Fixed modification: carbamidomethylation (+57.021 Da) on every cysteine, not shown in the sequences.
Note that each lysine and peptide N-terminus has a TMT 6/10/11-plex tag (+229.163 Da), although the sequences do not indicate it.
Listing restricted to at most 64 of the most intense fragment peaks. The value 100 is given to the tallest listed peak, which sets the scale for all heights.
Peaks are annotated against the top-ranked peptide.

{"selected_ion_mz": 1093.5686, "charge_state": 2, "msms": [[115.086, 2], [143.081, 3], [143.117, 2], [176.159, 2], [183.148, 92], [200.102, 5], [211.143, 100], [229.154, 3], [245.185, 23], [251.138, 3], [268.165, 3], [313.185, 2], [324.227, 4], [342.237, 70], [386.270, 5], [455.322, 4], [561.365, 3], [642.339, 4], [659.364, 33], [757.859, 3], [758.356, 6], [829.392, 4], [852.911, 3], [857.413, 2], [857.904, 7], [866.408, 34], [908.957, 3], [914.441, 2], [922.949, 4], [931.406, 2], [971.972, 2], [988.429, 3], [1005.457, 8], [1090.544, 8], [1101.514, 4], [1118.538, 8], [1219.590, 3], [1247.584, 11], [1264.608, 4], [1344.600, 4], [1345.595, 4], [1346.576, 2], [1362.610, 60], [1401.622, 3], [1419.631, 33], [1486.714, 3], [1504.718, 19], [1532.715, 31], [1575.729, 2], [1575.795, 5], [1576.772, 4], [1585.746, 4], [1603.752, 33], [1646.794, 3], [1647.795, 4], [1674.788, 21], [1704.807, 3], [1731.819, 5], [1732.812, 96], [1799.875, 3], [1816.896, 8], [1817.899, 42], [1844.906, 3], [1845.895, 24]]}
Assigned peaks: y2 at 245.185 | y3 at 342.237 | y4 at 455.322 | b1 at 386.270 | b4 at 659.364 | b7 at 1005.457 | b8 at 1118.538 | b9 at 1247.584 | b10 at 1362.610 | b11 at 1419.631 | b12 at 1532.715 | b13 at 1603.752 | b14 at 1674.788 | b15 at 1731.819 | b15^2+ at 866.408 | b16 at 1844.906 | b16^2+ at 922.949 | y3-H2O at 324.227 | b4-NH3 at 642.339 | b6-NH3 at 931.406 | b7-NH3 at 988.429 | b8-NH3 at 1101.514 | b10-H2O at 1344.600 | b10-NH3 at 1345.595 | b11-H2O at 1401.622 | b12-H2O^2+ at 757.859 | b13-H2O at 1585.746 | b14-NH3^2+ at 829.392 | b16-NH3^2+ at 914.441 | a8 at 1090.544 | a9 at 1219.590 | a12 at 1504.718 | a14 at 1646.794 | a16 at 1816.896 | int AA-CO at 115.086 | int AA at 143.081 | int LP-CO at 183.148 | int AAG at 200.102 | int LP at 211.143 | int GLP at 268.165 | int GLAA at 313.185 | a14 iso1 at 1647.795
Candidate: RGTDECGIEDGLAAGLPLL - 99%
Formula: C90[13C]4H157N24[15N]O32S; Backbone bonds with an ion: 13 of 18; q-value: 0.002; Protein match: Peptidase C1A papain C-terminal domain-containing protein (NEMVEDRAFT_v1g233056, A7SDR5); Taxon: Nematostella vectensis; Precursor neutral mass: 2185.123 Da; Residues the ladder does not order: G2-D4, E5-G7

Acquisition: The sample originates from Nematostella vectensis. Experimental condition: material: decellularized mesoglea (extracellular matrix). Enzymatic digestion was performed using trypsin. The instrument in this experiment was Q Exactive.